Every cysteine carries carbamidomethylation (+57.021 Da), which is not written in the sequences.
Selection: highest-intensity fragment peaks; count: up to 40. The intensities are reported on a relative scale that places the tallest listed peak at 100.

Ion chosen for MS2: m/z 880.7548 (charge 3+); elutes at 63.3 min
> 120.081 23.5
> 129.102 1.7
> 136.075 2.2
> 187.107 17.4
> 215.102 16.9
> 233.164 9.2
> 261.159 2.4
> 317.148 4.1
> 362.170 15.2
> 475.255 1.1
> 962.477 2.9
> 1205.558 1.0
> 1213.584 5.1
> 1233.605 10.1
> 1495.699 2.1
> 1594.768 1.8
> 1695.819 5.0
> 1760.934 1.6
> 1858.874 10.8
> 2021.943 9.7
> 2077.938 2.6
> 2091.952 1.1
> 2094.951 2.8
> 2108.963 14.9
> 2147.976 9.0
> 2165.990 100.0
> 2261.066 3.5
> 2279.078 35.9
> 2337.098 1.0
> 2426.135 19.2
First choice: DVFIGSYYTVFDRDNNRVGFANA
How sure: almost certain, 99%
Monoisotopic mass: 2639.2405 Da; From protein: Cathepsin D (Ctsd, P18242); Location: 385-407; Taxon: Mus musculus; Measured neutral mass: 2639.243 Da; Order not fixed by the main ion series: D1-V2, F11-D12, R13-D14, N15-A23
Identified fragments: 120.081 Imm-F; 136.075 Imm-Y; 187.107 a2; 215.102 b2; 233.164 int FI-CO; 261.159 int FI; 362.170 b3; 475.255 b4; 962.477 y9; 1213.584 y21^2+; 1233.605 y11; 1495.699 y13; 1594.768 y14; 1695.819 y15; 1858.874 y16; 2021.943 y17; 2091.952 y18-NH3; 2108.963 y18; 2147.976 y19-H2O; 2165.990 y19; 2261.066 y20-H2O; 2279.078 y20; 2426.135 y21

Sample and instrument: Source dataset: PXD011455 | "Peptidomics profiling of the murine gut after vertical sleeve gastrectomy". Species of origin: Mus musculus. Recorded for this sample: extract: 80% acetonitrile supernatant, HLB solid phase extraction, reduced and alkylated peptides. Digestion: none; peptides measured without protease treatment. The experiment used Q Exactive as its mass spectrometer.